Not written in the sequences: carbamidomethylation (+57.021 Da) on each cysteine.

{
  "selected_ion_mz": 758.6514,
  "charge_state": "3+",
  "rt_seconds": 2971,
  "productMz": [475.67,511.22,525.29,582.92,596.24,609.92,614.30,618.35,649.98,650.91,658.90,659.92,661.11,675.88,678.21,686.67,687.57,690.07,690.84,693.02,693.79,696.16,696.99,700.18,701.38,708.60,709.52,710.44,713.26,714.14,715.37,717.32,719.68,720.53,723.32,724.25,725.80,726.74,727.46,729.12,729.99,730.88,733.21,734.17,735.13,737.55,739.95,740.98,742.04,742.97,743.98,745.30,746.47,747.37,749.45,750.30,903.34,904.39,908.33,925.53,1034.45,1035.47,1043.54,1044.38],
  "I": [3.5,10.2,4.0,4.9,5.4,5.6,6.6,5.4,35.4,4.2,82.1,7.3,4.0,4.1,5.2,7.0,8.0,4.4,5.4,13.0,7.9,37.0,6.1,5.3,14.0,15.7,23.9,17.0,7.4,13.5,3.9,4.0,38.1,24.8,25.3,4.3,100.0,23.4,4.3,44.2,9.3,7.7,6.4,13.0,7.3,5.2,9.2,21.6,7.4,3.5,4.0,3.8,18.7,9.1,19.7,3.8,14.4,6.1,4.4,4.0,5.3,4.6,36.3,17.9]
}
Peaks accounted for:
618.35,b11++
675.88,b12++ +D
1043.54,b19++
729.12,b20+++ +V
740.98,b14-H3PO4++
696.16,y7 or b19+++
725.80,prec-H3PO4+++
Candidate: DHRTS[Phospho]ASDVDADNNHLGAEVA (0.40); or DHRTSAS[Phospho]DVDADNNHLGAEVA (0.35); or DHRT[Phospho]SASDVDADNNHLGAEVA (0.15)
The site of the modification is ambiguous.
From protein: Semaphorin-4A (Sema4a, Q62178) | Location: 740-760 | Protein's organism: Mus musculus | Observed mass: 2272.932 Da

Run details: Sampled organism(s): Mus musculus. Global hippocampal phosphoproteome profiling of the 5XFAD familial Alzheimer's disease mouse model versus wild-type mice across three ages (three, six and nine months) with equal numbers of males and females. These runs belong to the nine-month time point. Recorded for this sample: material: hippocampus; time: 9 months of age; extract: TiO2-enriched phosphopeptides. Digestion: trypsin. Mass spectrometer: LTQ Orbitrap Elite. Fragmentation method: CID. Fragment m/z values are accurate only to about 0.5.